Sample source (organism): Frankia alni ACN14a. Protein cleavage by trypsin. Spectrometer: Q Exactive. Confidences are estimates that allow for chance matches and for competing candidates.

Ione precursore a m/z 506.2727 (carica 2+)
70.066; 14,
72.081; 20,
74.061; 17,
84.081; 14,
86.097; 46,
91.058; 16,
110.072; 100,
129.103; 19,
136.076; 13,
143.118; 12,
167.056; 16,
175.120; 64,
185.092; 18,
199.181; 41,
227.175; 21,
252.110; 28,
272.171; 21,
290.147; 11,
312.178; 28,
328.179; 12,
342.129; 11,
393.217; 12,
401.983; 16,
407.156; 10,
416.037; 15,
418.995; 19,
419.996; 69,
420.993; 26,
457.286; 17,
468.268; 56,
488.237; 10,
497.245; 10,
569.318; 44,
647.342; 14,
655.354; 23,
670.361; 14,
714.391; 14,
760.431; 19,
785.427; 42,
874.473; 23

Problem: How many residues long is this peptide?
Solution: 9 residues.

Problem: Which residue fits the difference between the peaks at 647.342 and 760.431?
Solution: They sit 113.089 apart, and that matches leucine or isoleucine (L/I) (residue mass 113.084).

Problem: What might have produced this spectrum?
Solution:
* HNIQSLSGR (0.98)

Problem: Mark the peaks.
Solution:
- 175.12: y1
- 647.34: y6
- 760.43: y7
- 874.47: y8
- 252.11: b2
- 86.10: Imm-L/I
- 110.07: Imm-H

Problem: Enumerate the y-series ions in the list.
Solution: y1, y6, y7 and y8.

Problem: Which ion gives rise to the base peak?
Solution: m/z 110.072 represents Imm-H, namely the immonium ion of histidine.

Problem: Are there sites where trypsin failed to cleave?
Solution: Count: 0.